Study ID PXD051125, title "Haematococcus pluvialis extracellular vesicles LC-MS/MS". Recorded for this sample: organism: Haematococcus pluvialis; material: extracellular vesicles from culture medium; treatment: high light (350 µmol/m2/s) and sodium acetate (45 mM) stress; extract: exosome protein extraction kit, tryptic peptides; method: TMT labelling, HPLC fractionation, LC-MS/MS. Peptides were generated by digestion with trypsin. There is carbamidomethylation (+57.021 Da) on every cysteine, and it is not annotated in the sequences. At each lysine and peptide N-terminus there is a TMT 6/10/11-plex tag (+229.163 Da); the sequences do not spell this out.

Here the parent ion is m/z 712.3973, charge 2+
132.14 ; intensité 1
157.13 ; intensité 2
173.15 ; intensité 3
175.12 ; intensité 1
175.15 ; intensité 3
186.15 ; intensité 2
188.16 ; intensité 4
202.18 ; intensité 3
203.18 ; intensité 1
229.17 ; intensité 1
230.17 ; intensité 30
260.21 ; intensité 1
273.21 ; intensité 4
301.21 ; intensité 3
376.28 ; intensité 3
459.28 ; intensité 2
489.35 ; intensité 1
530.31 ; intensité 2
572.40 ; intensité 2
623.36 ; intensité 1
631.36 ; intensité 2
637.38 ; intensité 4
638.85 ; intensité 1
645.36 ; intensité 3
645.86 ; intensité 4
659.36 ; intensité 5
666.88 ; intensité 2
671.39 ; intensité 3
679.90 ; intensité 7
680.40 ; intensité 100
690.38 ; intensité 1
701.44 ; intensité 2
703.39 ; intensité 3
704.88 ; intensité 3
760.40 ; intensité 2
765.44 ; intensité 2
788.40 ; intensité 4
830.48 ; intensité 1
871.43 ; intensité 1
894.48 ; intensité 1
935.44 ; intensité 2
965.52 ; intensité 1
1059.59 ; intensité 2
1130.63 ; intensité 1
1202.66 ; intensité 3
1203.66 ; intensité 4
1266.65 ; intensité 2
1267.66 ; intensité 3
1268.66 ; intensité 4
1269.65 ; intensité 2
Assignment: AGTAEEM(+15.99)LK
Posterior probability: 90%
PTMs: oxidation on M7
Theoretical neutral mass: 1422.7794 Da
Matched intensity: 70%
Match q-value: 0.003
Measured neutral mass: 1422.780 Da
Cleavage: one end was not made by the enzyme
Residues the ladder does not order: G2-T3
Fragment assignments:
- precursor-CH4SO^2, 680.40
- tag ion, 230.17
- b5, 659.36
- a1, 273.21
- b6, 788.40
- precursor-H2O^2, 703.39
- b1, 301.21
- y1, 376.28
- a5, 631.36
- b3, 459.28
- y4, 765.44
- y8-CH4SO, 1059.59
- y4-CH4SO, 701.44
- y3-CH4SO, 572.40
- b7, 935.44
- b4, 530.31
- y2, 489.35
- y5-CH4SO, 830.48
- y5, 894.48
- b7-CH4SO, 871.43
- y6, 965.52